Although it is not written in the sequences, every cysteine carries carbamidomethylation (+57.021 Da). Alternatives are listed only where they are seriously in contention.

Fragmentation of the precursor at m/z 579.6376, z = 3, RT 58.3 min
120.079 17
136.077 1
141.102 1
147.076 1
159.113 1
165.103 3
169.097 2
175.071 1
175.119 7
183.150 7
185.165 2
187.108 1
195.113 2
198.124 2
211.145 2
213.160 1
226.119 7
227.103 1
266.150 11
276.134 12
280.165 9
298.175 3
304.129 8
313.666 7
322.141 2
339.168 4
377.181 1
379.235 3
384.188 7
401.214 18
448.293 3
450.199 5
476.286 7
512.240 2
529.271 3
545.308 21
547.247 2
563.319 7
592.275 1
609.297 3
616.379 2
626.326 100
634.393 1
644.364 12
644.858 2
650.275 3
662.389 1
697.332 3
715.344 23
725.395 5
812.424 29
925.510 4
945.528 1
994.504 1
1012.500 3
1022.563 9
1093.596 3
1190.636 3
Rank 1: SSFQPPAPISVPQPER
ID confidence: 99%
PTMs: none | Chemical formula: C78H121N21O24 | Calculated monoisotopic mass: 1735.8893 Da | Intensity explained: 87% | Backbone bonds with an ion: 13 of 15 | Taxon: Sordaria macrospora | Order not shown by the fragments: P14-E15
Fragment annotation:
mz,ion
120.079,imm F
141.102,internal PA-CO
147.076,a2
159.113,internal SV-CO
169.097,internal PA
175.071,b2
175.119,y1
183.150,internal PI-CO
187.108,internal SV
195.113,internal PP
198.124,internal QP-CO
211.145,internal PI
226.119,internal QP
227.103,internal PE
266.150,internal PPA
276.134,internal FQ
280.165,internal PIS-H2O
298.175,internal PIS
304.129,b3-H2O
313.666,y5(2+)
322.141,b3
379.235,internal PAPI
384.188,y3-NH3
401.214,y3
450.199,b4
476.286,internal PPAPI
512.240,y4-NH3
529.271,y4
547.247,b5
563.319,internal PPAPIS
609.297,y5-NH3
626.326,y5
644.364,y12(2+)
697.332,b7-H2O
715.344,b7
725.395,y6
812.424,y7
925.510,y8
994.504,b10-H2O
1012.500,b10
1022.563,y9
1093.596,y10

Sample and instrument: Species sampled: Sordaria macrospora. Sample conditions: strain: R19027 (wild type); genotype: wild type; genome: PRJNA391581; material: mycelium; time: 7 days; medium: BMM liquid medium; method: trypsin digestion, pH 8. For digestion, trypsin was used.